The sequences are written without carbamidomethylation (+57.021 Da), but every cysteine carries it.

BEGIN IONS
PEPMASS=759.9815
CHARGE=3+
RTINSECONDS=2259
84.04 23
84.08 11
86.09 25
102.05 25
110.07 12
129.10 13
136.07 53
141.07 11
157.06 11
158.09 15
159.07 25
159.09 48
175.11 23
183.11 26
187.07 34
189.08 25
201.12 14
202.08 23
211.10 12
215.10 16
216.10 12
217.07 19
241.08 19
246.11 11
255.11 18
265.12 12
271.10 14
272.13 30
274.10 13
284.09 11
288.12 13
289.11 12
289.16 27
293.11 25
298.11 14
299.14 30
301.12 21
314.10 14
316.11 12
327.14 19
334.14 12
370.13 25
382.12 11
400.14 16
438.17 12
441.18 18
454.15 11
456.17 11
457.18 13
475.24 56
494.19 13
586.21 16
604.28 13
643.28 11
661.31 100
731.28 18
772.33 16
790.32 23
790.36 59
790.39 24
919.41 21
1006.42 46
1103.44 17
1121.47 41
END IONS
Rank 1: DASNSQYYEVDSEEGEWNR (99%)
PTMs: none; Theoretical neutral mass: 2276.9094 Da; Precursor error: +5.8 ppm; Share of listed intensity explained: 57%; Bond coverage: 11 of 18; Protein match: Glutamine synthetase (glnA, P94845); Location: 152-170
Fragment assignments: 84.04 = immonium E-H2O | 158.09 = y1-NH3 | 159.07 = a2 | 159.09 = immonium W | 175.11 = y1 | 187.07 = b2 | 216.10 = int(SQ) | 246.11 = a3 | 271.10 = int(SNS-H2O) | 272.13 = y2-NH3 | 274.10 = b3 | 289.11 = int(SNS) | 289.16 = y2 | 299.14 = int(YY-CO) | 327.14 = int(YY) | 370.13 = b4-H2O | 438.17 = int(YYE-H2O) | 456.17 = int(YYE) | 457.18 = b5-H2O | 475.24 = y3 | 586.21 = b6-NH3 | 604.28 = y4 | 643.28 = y5-H2O | 661.31 = y5 | 772.33 = y6-H2O | 790.36 = y6 | 919.41 = y7 | 1006.42 = y8 | 1103.44 = y9-H2O | 1121.47 = y9

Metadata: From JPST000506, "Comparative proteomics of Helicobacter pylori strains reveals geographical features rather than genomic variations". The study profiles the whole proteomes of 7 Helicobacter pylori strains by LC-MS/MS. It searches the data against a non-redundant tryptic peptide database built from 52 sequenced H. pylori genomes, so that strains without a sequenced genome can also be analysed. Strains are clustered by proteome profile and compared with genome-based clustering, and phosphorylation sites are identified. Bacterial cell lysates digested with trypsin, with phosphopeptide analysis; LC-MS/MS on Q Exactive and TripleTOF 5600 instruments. Conditions of this sample: organism: Helicobacter pylori. Digestion protease: trypsin.